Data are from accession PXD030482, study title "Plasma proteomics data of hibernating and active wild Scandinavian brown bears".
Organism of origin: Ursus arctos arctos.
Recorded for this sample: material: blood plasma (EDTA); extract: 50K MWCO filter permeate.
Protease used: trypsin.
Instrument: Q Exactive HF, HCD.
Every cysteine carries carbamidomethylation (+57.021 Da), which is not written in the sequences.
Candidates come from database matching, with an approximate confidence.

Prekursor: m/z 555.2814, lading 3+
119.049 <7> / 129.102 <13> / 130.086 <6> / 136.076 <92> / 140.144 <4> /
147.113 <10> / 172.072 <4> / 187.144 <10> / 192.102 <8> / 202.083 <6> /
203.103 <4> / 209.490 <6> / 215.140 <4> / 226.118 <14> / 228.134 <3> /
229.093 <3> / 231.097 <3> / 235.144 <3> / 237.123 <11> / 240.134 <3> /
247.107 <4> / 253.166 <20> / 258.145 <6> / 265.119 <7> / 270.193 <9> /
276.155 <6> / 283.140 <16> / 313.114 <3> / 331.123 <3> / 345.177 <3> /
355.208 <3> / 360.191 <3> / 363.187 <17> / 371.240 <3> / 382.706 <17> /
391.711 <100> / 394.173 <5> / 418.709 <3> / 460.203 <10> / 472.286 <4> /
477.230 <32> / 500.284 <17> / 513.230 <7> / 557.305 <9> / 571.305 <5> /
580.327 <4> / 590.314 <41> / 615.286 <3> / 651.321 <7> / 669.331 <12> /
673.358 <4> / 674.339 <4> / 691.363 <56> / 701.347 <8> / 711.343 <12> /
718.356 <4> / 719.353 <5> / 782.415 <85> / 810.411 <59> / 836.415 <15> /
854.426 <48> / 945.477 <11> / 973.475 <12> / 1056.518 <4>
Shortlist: {"LRTEGD[Dehydrated]GVYTLNSEK": "85%"}
Mods: dehydration on D6
Elemental formula: C71H114N20O26
Calculated mass: 1662.8213 Da
Precursor mass error: +0.6 ppm
Bond coverage: 12 of 14
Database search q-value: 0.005
Measured neutral mass: 1662.822 Da
Stretches of unproven order: L1-R2, D6-G7
Labelled peaks:
119.049 <7> (n/a) / 129.102 <13> (y1-H2O) / 130.086 <6> (y1-NH3) / 136.076 <92> (imm. Y) / 140.144 <4> (n/a) /
147.113 <10> (y1) / 172.072 <4> (n/a) / 187.144 <10> (TL-CO internal) / 192.102 <8> (n/a) / 202.083 <6> (NS internal) /
203.103 <4> (TE-CO internal) / 209.490 <6> (n/a) / 215.140 <4> (TL internal) / 226.118 <14> (n/a) / 228.134 <3> (LN internal) /
229.093 <3> (n/a) / 231.097 <3> (TE internal) / 235.144 <3> (n/a) / 237.123 <11> (YT-CO internal) / 240.134 <3> (n/a) /
247.107 <4> (YT-H2O internal) / 253.166 <20> (b2-NH3) / 258.145 <6> (y2-H2O) / 265.119 <7> (YT internal) / 270.193 <9> (b2) /
276.155 <6> (y2) / 283.140 <16> (n/a) / 313.114 <3> (NSE-H2O internal) / 331.123 <3> (NSE internal) / 345.177 <3> (y3-H2O) /
355.208 <3> (n/a) / 360.191 <3> (n/a) / 363.187 <17> (y3) / 371.240 <3> (b3) / 382.706 <17> (n/a) /
391.711 <100> (n/a) / 394.173 <5> (n/a) / 418.709 <3> (y7-H2O²⁺) / 460.203 <10> (y4-NH3) / 472.286 <4> (a4) /
477.230 <32> (y4) / 500.284 <17> (b4) / 513.230 <7> (n/a) / 557.305 <9> (b5) / 571.305 <5> (n/a) /
580.327 <4> (n/a) / 590.314 <41> (y5) / 615.286 <3> (n/a) / 651.321 <7> (n/a) / 669.331 <12> (n/a) /
673.358 <4> (y6-H2O) / 674.339 <4> (y6-NH3) / 691.363 <56> (y6) / 701.347 <8> (n/a) / 711.343 <12> (b7) /
718.356 <4> (n/a) / 719.353 <5> (n/a) / 782.415 <85> (a8) / 810.411 <59> (b8) / 836.415 <15> (y7-H2O) /
854.426 <48> (y7) / 945.477 <11> (a9) / 973.475 <12> (b9) / 1056.518 <4> (b10-H2O)